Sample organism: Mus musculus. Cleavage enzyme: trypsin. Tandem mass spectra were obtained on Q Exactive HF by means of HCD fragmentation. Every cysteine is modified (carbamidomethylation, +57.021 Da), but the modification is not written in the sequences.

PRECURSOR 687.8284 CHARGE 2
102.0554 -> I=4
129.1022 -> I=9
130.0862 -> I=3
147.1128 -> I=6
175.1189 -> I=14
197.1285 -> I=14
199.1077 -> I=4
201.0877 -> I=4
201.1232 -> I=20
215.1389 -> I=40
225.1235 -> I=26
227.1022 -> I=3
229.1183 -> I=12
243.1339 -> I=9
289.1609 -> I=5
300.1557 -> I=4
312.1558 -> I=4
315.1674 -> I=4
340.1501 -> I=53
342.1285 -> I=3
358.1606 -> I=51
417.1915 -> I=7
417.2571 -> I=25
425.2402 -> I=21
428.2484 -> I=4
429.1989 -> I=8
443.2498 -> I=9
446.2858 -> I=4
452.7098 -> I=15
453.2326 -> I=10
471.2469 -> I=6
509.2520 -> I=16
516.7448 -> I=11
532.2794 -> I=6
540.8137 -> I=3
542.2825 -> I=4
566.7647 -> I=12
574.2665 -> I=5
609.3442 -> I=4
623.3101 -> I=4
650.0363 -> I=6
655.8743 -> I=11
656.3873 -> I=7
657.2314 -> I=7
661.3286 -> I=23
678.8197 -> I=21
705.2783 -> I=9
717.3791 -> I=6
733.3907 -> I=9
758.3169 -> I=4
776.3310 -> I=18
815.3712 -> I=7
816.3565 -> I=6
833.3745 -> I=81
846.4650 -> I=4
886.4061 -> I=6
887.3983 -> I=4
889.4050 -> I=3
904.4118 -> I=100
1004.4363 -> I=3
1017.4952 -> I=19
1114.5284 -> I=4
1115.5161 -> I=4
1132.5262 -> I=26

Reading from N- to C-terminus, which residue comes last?
K, lysine.

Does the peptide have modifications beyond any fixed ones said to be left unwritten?
No modifications to list.

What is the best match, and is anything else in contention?
ELDIAGDEDNRK (0.99)

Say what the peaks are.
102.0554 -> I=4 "a1"
129.1022 -> I=9 "y1-H2O"
130.0862 -> I=3 "y1-NH3"
147.1128 -> I=6 "y1"
175.1189 -> I=14 "unknown"
197.1285 -> I=14 "unknown"
199.1077 -> I=4 "unknown"
201.0877 -> I=4 "unknown"
201.1232 -> I=20 "internal LD-CO"
215.1389 -> I=40 "a2"
225.1235 -> I=26 "b2-H2O"
227.1022 -> I=3 "unknown"
229.1183 -> I=12 "internal LD"
243.1339 -> I=9 "b2"
289.1609 -> I=5 "unknown"
300.1557 -> I=4 "internal DIA"
312.1558 -> I=4 "unknown"
315.1674 -> I=4 "unknown"
340.1501 -> I=53 "b3-H2O"
342.1285 -> I=3 "unknown"
358.1606 -> I=51 "b3"
417.1915 -> I=7 "y7²⁺"
417.2571 -> I=25 "y3"
425.2402 -> I=21 "unknown"
428.2484 -> I=4 "unknown"
429.1989 -> I=8 "unknown"
443.2498 -> I=9 "a4"
446.2858 -> I=4 "unknown"
452.7098 -> I=15 "y8²⁺"
453.2326 -> I=10 "b4-H2O"
471.2469 -> I=6 "b4"
509.2520 -> I=16 "y9²⁺"
516.7448 -> I=11 "unknown"
532.2794 -> I=6 "y4"
540.8137 -> I=3 "unknown"
542.2825 -> I=4 "b5"
566.7647 -> I=12 "y10²⁺"
574.2665 -> I=5 "unknown"
609.3442 -> I=4 "unknown"
623.3101 -> I=4 "y11²⁺"
650.0363 -> I=6 "unknown"
655.8743 -> I=11 "unknown"
656.3873 -> I=7 "unknown"
657.2314 -> I=7 "unknown"
661.3286 -> I=23 "y5"
678.8197 -> I=21 "parent-H2O²⁺"
705.2783 -> I=9 "unknown"
717.3791 -> I=6 "unknown"
733.3907 -> I=9 "unknown"
758.3169 -> I=4 "unknown"
776.3310 -> I=18 "unknown"
815.3712 -> I=7 "y7-H2O"
816.3565 -> I=6 "y7-NH3"
833.3745 -> I=81 "y7"
846.4650 -> I=4 "unknown"
886.4061 -> I=6 "y8-H2O"
887.3983 -> I=4 "unknown"
889.4050 -> I=3 "unknown"
904.4118 -> I=100 "y8"
1004.4363 -> I=3 "unknown"
1017.4952 -> I=19 "y9"
1114.5284 -> I=4 "unknown"
1115.5161 -> I=4 "unknown"
1132.5262 -> I=26 "y10"

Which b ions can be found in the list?
b2, b3, b4 and b5.

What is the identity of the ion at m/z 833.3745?
The peak at m/z 833.3745 belongs to y7, i.e. the last 7 residues (GDEDNRK), charge 1+.

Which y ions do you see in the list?
y1, y3, y4, y5, y7, y8, y9, y10 and y11.

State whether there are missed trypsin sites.
1 (after R11).